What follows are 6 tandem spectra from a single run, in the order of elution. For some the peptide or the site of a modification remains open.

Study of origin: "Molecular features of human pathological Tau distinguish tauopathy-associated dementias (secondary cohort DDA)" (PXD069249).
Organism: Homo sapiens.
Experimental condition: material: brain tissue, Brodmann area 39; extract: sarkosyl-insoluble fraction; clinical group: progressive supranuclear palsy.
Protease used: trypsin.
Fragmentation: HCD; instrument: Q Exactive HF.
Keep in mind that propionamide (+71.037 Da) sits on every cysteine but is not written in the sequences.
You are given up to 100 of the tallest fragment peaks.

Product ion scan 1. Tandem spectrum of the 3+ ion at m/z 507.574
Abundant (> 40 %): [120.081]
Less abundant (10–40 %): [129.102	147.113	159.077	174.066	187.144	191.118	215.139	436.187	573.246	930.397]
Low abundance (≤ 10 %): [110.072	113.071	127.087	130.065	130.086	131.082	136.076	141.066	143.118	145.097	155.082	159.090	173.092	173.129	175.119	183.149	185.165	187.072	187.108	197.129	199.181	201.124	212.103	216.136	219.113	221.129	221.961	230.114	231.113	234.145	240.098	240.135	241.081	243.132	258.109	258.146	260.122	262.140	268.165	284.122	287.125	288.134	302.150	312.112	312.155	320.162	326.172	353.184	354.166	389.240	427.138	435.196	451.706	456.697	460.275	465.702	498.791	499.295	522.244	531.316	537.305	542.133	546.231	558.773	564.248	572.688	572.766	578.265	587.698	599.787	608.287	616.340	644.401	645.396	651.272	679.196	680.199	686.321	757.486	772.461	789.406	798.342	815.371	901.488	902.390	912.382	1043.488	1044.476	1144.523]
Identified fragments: y1 = 147.113 | y2 = 262.140 | y3 = 436.187 | y4 = 573.246 | y4^2 = 287.125 | y5 = 686.321 | y6 = 815.371 | y7 = 930.397 | y7^2 = 465.702 | y8 = 1043.488 | y8^2 = 522.244 | y9 = 1144.523 | y9^2 = 572.766 | y10^2 = 608.287 | b2 = 159.077 | y1-18 = 129.102 | y1-17 = 130.086 | y6-17 = 798.342 | y7-18 = 912.382 | y7-18^2 = 456.697 | b2-18 = 141.066 | b3-18 = 288.134 | a2 = 131.082 | internal-AT-28 = 145.097 | internal-AT-18 = 155.082 | internal-AT = 173.092 | internal-TL-28 = 187.144 | internal-FA-28 = 191.118 | internal-TL-18 = 197.129 | internal-TL = 215.139 | internal-FA = 219.113 | internal-EL = 243.132 | internal-TFA-18 = 302.150 | internal-HC = 312.112 | internal-TFA = 320.162 | internal-HCD = 427.138 | immonium H = 110.072 | immonium F = 120.081
Proposed peptide: GTFATLS(fo)ELHCDK (prob. 90%)
Mods: formylation on S7 | Protein match: Hemoglobin subunit beta (HBB, P68871)

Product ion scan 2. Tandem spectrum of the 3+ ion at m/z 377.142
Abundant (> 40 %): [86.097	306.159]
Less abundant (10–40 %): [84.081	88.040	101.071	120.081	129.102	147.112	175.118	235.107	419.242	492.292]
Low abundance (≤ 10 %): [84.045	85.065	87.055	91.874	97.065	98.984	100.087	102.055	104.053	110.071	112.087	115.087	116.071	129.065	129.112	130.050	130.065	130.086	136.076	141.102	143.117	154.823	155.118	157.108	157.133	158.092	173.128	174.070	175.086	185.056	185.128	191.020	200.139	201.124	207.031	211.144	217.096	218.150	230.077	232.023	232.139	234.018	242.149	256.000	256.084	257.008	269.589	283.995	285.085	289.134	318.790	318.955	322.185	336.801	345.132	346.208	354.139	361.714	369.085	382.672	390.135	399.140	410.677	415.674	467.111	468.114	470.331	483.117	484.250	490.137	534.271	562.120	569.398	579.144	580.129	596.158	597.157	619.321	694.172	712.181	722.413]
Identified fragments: y1 = 175.118 | y2 = 306.159 | y3 = 419.242 | y4 = 534.271 | b4 = 467.111 | b5 = 596.158 | y1-18 = 157.108 | y1-17 = 158.092 | y2-17 = 289.134 | internal-LA-28 = 157.133 | internal-LA = 185.128 | immonium E-18 = 84.045 | immonium L/I = 86.097 | immonium N = 87.055 | immonium D = 88.040 | immonium E = 102.055 | immonium M = 104.053 | immonium R-17 = 112.087
Proposed peptide: DNLAEDIMR and an iron(III) ion in place of three protons (+52.911 Da), position not fixed by the fragments (prob. 90%)
Protein match: Vimentin (VIM, P08670)

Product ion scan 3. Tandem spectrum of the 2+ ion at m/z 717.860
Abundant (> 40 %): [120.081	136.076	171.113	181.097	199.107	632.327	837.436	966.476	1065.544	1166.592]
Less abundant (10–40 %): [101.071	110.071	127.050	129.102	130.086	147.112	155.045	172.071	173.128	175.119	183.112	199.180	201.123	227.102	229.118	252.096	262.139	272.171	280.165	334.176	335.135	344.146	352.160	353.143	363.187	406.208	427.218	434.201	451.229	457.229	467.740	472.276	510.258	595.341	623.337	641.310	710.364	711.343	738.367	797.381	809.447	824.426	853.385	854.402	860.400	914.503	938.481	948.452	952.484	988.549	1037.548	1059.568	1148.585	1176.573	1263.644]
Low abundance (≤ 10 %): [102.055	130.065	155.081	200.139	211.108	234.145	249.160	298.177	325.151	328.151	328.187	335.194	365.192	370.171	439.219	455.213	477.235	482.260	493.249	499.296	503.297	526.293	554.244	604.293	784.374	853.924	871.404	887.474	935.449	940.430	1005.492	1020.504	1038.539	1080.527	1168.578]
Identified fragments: y1 = 147.112 | y2 = 262.139 | y3 = 363.187 | y4 = 510.258 | y5 = 623.337 | y6 = 738.367 | y7 = 837.436 | y8 = 966.476 | y9 = 1065.544 | y10 = 1166.592 | y11 = 1263.644 | y11^2 = 632.327 | b2 = 172.071 | b4 = 370.171 | y1-18 = 129.102 | y1-17 = 130.086 | y10-18 = 1148.585 | b2-17 = 155.045 | b3-17 = 252.096 | b4-18 = 352.160 | b4-17 = 353.143 | b5-18 = 451.229 | internal-PTV-18 = 280.165 | internal-PTV = 298.177 | internal-VEV = 328.187 | internal-EVD = 344.146 | internal-PTVE = 427.218 | internal-EVDL = 457.229 | internal-DLFT = 477.235 | internal-PTVEVD = 641.310 | immonium E = 102.055 | immonium F = 120.081
Proposed peptide: GNPTVEVDLFTS(fo)K (prob. 80%); alternatively GNPTVEVDLFT(fo)SK (prob. 10%)
Protein match: Alpha-enolase (ENO1, P06733)

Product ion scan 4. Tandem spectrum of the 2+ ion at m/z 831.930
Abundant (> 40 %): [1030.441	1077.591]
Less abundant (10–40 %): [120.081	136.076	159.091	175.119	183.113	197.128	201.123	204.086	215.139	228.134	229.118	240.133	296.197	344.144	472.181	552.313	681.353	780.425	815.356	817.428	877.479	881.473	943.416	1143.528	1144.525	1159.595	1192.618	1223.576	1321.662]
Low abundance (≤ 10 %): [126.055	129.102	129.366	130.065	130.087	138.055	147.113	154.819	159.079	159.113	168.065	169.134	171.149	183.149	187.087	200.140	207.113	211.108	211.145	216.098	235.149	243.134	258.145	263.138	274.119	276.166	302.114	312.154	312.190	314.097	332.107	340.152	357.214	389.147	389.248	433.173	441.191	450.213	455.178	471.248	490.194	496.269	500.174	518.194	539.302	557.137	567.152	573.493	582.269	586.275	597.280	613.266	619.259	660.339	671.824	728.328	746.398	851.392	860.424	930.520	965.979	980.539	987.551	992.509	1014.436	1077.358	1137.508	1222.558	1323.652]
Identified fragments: y1 = 175.119 | y2 = 276.166 | y3 = 389.248 | y4 = 552.313 | y5 = 681.353 | y6 = 780.425 | y7 = 881.473 | y8 = 980.539 | y9 = 1077.591 | y9^2 = 539.302 | y10 = 1192.618 | y11 = 1321.662 | b2 = 243.134 | b4 = 471.248 | b5 = 586.275 | a2 = 215.139 | internal-DPV = 312.154 | internal-VED = 344.144 | immonium Y = 136.076
Proposed peptide: LT(fo)VEDPVTVEYITR (prob. 50%); alternatively (fo)-LTVEDPVTVEYITR (prob. 30%)

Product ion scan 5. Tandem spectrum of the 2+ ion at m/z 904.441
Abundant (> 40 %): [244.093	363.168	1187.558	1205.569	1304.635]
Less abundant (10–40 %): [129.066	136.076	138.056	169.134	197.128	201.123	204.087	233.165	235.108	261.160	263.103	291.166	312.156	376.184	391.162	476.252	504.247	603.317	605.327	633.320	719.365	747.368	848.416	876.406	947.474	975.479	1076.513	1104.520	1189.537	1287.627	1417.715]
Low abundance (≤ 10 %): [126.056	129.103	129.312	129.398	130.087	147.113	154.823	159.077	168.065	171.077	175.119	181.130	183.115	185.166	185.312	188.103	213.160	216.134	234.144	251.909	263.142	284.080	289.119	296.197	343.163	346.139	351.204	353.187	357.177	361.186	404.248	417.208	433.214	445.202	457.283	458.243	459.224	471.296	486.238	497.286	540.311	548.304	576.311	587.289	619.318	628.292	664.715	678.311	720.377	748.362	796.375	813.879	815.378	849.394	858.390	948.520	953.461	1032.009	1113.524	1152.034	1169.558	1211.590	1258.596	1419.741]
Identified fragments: y1 = 147.113 | y2 = 234.144 | y3 = 291.166 | y4 = 404.248 | y7 = 633.320 | y8 = 747.368 | y9 = 876.406 | y10 = 975.479 | y11 = 1104.520 | y12 = 1205.569 | y13 = 1304.635 | y14 = 1417.715 | b2 = 129.066 | b3 = 244.093 | b4 = 391.162 | b5 = 504.247 | b6 = 603.317 | y1-18 = 129.103 | y1-17 = 130.087 | y2-18 = 216.134 | y9-18 = 858.390 | y12-18 = 1187.558 | y13-17 = 1287.627 | b5-18 = 486.238 | a4 = 363.168 | a5 = 476.252 | internal-VT-18 = 183.115 | internal-LV-28 = 185.166 | internal-VT = 201.123 | internal-LV = 213.160 | internal-FL-28 = 233.165 | internal-DF-28 = 235.108 | internal-FL = 261.160 | internal-DF = 263.103 | internal-VEN = 343.163 | internal-DFL = 376.184
Proposed peptide: GADFLVTEVENGGS(fo)LGSK (prob. 40%); alternatively GADFLVT(fo)EVENGGSLGSK (prob. 20%)

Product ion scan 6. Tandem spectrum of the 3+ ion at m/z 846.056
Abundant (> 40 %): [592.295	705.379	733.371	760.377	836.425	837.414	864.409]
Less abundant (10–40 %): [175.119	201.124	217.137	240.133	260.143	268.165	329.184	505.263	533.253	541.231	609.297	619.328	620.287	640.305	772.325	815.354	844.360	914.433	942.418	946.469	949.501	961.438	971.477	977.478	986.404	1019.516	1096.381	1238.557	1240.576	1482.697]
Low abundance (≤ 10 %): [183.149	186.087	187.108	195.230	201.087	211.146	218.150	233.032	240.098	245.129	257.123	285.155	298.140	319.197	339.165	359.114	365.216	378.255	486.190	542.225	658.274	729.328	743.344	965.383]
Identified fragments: y2 = 218.150 | y3 = 319.197 | y5 = 505.263 | y6 = 592.295 | y7 = 705.379 | y8 = 836.425 | y9 = 949.501 | b2 = 201.087 | b7 = 658.274 | b8 = 772.325 | b10 = 942.418 | y2-17 = 201.124 | b3-18 = 240.098 | internal-ANA = 257.123 | internal-VAN = 285.155
Proposed peptide: AEGS(fo)DVANAVLDGADCIMLSGETAK (prob. 35%)